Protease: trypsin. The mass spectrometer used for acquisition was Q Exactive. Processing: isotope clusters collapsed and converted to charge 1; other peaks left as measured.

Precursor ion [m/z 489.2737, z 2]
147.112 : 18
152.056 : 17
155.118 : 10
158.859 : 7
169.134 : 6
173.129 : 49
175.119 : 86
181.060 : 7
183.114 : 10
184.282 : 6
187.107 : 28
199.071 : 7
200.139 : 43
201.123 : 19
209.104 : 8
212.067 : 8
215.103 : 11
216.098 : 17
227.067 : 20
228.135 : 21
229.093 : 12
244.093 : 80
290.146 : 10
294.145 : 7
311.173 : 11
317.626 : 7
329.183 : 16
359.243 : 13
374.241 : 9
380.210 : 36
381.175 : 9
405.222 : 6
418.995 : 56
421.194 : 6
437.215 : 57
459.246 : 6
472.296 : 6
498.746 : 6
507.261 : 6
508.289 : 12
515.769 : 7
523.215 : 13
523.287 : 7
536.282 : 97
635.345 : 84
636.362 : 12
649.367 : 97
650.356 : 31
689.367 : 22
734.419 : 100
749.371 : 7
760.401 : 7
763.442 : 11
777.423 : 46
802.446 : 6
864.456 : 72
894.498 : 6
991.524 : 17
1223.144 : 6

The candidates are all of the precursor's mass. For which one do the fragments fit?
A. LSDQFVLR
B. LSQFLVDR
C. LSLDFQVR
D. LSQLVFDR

D, peptide LSQLVFDR. Totals of matched b and y ions: 4 for A, 7 for B, 4 for C and 9 for D.

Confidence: high, 99%
Labelled peaks:
173.129 a2
175.119 y1
183.114 b2-H2O
201.123 b2
216.098 int. SQ
290.146 y2
311.173 b3-H2O
329.183 b3
380.210 y6-H2O++
437.215 y3
536.282 y4
649.367 y5
760.401 y6-NH3
777.423 y6
864.456 y7